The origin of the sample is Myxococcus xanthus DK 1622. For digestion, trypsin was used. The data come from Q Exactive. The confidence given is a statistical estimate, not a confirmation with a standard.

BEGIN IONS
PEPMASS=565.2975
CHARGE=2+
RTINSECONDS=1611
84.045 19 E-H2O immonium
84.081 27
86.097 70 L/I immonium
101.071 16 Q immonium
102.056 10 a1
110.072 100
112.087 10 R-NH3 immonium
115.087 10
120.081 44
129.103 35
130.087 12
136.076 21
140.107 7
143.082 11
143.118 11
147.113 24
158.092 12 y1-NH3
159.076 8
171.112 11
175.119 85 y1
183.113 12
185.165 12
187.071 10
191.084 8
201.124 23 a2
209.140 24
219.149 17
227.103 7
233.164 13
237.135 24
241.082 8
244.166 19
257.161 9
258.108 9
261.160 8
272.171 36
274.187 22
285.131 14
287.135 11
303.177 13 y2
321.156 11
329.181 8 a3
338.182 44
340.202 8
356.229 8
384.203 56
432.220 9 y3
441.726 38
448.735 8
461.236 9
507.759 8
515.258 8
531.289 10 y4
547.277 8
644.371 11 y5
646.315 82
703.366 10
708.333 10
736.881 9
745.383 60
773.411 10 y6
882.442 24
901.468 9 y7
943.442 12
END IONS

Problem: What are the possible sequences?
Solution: EVQELVEQR (prob. 98%)
Probable second peptide in the scan: VFHVGGEEVR, 2+, precursor 564.79. Ions: 274.187: y2, 384.203: b3, 646.315: y6, 745.383: y7, 882.442: y8